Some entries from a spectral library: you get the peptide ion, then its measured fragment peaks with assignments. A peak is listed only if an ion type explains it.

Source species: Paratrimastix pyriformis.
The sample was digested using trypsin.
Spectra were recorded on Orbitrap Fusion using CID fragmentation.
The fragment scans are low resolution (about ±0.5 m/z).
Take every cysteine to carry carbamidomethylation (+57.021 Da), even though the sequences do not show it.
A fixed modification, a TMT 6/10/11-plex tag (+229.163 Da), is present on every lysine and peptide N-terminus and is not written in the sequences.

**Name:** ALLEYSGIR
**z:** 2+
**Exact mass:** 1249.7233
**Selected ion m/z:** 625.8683
#mass;height;label
656.37;1.00;b4
595.40;0.98;y5
616.93;0.61;precursor-H2O²⁺
963.55;0.49;b7
950.68;0.46;y8
837.55;0.44;y7
414.38;0.40;b2
301.36;0.36;b1
527.42;0.34;b3
724.39;0.28;y6
1076.73;0.26;b8
906.59;0.22;b6
819.46;0.22;b5 or y7-H2O
273.28;0.12;a1
945.48;0.11;b7-H2O
1048.72;0.08;a8
386.38;0.07;a2
328.32;0.07;y3-NH3
432.32;0.07;y4
578.30;0.05;y5-NH3
964.36;0.05;b7 iso1
657.55;0.05;b4 iso1
Estimated confidence: secure, 99%